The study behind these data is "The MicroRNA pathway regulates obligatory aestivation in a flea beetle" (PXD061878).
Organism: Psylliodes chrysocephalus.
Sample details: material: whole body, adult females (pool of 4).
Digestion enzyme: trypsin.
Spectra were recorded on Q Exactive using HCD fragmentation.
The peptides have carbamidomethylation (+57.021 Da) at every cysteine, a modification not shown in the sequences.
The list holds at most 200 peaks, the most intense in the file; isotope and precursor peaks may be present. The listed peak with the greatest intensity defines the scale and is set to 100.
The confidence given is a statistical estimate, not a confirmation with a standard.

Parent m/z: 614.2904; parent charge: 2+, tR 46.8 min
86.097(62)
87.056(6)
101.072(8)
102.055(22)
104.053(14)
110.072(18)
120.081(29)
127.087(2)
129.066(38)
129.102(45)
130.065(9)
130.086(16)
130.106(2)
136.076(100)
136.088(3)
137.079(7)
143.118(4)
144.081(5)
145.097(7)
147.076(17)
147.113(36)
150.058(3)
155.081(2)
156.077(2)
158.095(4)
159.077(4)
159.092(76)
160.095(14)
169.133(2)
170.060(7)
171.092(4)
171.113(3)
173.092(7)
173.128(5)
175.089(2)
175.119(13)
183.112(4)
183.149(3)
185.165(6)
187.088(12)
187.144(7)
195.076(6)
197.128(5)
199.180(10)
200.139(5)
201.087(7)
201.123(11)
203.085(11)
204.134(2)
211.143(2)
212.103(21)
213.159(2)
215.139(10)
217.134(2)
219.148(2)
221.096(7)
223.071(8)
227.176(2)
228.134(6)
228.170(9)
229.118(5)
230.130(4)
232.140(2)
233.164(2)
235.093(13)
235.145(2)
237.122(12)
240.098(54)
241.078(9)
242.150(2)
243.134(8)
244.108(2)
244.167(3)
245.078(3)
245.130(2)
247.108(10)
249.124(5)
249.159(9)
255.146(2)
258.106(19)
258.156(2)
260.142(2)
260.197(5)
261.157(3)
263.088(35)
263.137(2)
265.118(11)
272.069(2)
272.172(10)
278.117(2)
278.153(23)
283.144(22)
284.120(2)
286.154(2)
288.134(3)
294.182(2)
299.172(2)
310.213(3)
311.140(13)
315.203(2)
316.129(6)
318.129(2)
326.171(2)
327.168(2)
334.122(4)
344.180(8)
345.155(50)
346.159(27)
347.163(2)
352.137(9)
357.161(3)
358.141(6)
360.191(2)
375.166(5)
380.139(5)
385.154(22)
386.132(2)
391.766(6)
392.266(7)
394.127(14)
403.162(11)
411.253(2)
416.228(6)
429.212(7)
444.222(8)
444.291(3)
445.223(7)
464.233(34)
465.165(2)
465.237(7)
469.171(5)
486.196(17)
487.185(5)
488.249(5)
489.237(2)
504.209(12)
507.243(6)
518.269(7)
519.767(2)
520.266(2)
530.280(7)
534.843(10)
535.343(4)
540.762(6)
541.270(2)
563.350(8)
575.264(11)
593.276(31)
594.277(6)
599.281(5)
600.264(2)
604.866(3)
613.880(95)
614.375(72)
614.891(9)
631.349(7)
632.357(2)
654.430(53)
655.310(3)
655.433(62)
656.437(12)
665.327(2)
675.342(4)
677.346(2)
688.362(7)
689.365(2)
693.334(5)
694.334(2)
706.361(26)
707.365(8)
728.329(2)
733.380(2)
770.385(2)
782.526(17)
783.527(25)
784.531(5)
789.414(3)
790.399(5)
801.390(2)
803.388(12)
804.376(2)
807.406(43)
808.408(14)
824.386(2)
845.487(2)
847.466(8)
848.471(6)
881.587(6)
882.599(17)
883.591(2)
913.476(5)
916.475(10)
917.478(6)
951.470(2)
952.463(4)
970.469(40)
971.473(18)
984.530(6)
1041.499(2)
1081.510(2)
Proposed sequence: EQYTLEWMK
Assignment confidence: 0.99
Elemental formula: C56H82N12O17S
Theoretical neutral mass: 1226.5642 Da
Cleavages seen: 7 of 8
Protein: NAD-dependent protein deacetylase (PSYICH_LOCUS12715, A0A9P0GJQ4)
Location: 211-219
Protein's organism: Psylliodes chrysocephalus
Precursor neutral mass: 1226.566 Da
What each peak is:
ion	m/z
y1	147.113
y2	278.153
y3	464.233
y4	593.276
y5	706.361
y6	807.406
y7	970.469
b2	258.106
y1-H2O	129.102
y1-NH3	130.086
y2-H2O	260.142
y4-H2O	575.264
y4-H2O(2+)	288.134
y7-H2O	952.463
y8-NH3	1081.510
y8-H2O(2+)	540.762
b2-H2O	240.098
b3-H2O	403.162
b4-H2O	504.209
a1	102.055
internal TL-CO	187.144
internal TL-H2O	197.128
internal TL	215.139
internal YT-CO	237.122
internal LE	243.134
internal YT-H2O	247.108
internal YT	265.118
internal EW	316.129
internal WM	318.129
internal TLE-H2O	326.171
internal TLE	344.180
internal LEW	429.212
internal YTLE	507.243
imm L/I	86.097
imm Q	101.072
imm M	104.053
imm Y	136.076
imm W	159.092
y1-H2O+i	130.106
imm Y+i	137.079
imm W+i	160.095
y3+i	465.237
y4+i	594.277
y5+i	707.365
y6+i	808.408
y7+i	971.473